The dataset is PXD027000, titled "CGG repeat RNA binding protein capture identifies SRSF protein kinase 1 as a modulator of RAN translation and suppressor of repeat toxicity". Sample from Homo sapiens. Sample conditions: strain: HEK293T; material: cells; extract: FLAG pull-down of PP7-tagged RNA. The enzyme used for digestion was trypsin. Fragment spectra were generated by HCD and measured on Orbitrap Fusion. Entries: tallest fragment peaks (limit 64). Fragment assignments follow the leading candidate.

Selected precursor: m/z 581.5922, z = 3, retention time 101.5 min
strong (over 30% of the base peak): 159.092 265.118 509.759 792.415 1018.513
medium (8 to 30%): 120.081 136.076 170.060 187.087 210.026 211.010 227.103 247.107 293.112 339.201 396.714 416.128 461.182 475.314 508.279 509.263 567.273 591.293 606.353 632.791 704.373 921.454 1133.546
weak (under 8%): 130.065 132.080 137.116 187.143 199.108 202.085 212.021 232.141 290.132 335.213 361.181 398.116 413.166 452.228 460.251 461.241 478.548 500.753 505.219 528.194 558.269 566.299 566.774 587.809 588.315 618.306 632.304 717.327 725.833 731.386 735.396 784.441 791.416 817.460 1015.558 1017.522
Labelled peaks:
mz,ion
339.201,y3 +PGR[Label:13C(6)15N(4)]
475.314,y4 +K[Label:13C(6)15N(2)]
606.353,y5 +M
735.396,y6 +E
792.415,y7 +G
396.714,y7²⁺
921.454,y8 +E
461.241,y8²⁺
1018.513,y9 +P
509.759,y9²⁺
1133.546,y10 +D
567.273,y10²⁺
632.791,y11²⁺ +M
725.833,y12²⁺ +W
293.112,b2 +EY
452.228,y8-H2O²⁺
500.753,y9-H2O²⁺
558.269,y10-H2O²⁺
717.327,y12-NH3²⁺
461.182,b3-H2O
265.118,a2
199.108,internal-PE-CO
227.103,internal-PE
413.166,internal-PEGE
136.076,immonium Y
159.092,immonium W
Call: EYWMDPEGEMK[Label:13C(6)15N(2)]PGR[Label:13C(6)15N(4)] [confident, 99%]
Mods: a heavy SILAC label on K11 and a heavy SILAC label on R14
Chemical formula: C63[13C]12H109N13[15N]6O24S2
Monoisotopic mass: 1741.7559 Da
Explained intensity: 65%
Backbone bonds with an ion: 10 of 13
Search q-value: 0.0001
Protein: Activated RNA polymerase II transcriptional coactivator p15 (SUB1, P53999)
Taxon: Homo sapiens
Neutral mass: 1741.755 Da